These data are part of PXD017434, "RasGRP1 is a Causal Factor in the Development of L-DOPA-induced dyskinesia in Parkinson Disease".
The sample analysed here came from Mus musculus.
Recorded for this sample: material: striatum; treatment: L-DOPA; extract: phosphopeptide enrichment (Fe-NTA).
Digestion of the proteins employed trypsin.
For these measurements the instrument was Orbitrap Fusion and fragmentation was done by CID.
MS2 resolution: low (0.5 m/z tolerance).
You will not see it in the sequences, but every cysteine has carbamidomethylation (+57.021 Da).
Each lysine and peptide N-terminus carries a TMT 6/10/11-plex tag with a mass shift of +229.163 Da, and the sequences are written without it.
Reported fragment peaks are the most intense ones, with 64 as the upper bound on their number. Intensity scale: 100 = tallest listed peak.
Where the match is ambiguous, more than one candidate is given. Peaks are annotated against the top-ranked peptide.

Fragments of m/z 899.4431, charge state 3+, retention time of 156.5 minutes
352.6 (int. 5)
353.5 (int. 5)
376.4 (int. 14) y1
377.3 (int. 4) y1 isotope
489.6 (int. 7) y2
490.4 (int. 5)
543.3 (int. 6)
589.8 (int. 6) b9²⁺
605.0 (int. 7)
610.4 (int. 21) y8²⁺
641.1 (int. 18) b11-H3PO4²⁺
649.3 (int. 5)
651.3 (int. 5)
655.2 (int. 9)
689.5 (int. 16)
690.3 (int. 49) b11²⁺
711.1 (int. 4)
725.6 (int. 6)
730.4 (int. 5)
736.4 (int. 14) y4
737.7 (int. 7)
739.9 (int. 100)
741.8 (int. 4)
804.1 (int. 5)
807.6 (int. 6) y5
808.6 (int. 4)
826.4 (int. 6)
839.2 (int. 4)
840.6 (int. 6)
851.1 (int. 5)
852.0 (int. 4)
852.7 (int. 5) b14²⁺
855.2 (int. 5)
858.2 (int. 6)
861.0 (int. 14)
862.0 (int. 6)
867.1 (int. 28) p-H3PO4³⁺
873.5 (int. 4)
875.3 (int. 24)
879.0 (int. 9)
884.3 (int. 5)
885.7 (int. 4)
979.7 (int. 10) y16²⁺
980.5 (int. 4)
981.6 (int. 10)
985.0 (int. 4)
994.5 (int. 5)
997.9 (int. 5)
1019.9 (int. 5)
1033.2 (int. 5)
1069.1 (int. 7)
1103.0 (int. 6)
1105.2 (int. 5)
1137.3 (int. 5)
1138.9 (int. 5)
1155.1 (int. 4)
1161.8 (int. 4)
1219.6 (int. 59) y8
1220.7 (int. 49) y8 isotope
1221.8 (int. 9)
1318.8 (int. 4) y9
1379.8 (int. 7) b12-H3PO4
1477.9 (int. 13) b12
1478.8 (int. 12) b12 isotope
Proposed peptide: DRAS(ph)PAAAEEAVPEWASCLK (99%)
Chemical formula: C108[13C]8H185N28[15N]2O39PS | Theoretical neutral mass: 2695.3083 Da | Matched intensity: 46% | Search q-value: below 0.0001 | Protein match: Synaptopodin (Synpo, Q8CC35) | Taxon: Mus musculus | Residues whose order the peaks leave open: D1-S4, P5-E9, E10-A11, P13-E14, S17-C18